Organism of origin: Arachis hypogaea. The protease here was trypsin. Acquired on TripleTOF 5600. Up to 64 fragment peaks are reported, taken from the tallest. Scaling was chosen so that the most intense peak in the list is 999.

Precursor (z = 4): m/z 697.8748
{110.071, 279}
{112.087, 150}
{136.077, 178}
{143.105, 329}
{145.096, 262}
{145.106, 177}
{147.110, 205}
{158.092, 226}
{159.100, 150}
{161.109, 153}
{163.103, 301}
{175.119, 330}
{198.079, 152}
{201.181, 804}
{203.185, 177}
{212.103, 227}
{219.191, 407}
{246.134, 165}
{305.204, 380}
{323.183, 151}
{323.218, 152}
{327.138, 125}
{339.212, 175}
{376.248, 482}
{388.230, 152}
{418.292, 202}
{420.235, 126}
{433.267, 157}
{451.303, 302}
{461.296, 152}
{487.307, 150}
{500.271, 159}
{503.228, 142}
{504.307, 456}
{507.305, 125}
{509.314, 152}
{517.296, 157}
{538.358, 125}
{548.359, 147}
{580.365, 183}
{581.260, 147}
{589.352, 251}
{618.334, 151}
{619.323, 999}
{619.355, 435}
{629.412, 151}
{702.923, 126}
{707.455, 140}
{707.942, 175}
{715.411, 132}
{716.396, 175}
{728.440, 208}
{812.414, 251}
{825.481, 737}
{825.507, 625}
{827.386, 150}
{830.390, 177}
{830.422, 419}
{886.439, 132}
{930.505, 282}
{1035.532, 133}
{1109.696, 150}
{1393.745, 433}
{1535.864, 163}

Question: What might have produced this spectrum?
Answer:
- [iTRAQ8plex]-AGADPNVSDEDGVK[iTRAQ8plex]PIQVAAAR [almost certain]

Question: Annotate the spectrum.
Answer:
ion	m/z
y1	175.119
y3(2+)	159.100
y4	388.230
y5	487.307
y7	728.440
y8	825.481
y9(2+)	629.412
y11(2+)	707.455
y15(2+)	930.505
b1	376.248
b2	433.267
b3	504.307
b5	716.396
b6	830.422
y1-NH3	158.092
b6-H2O	812.414
immonium R-NH3	112.087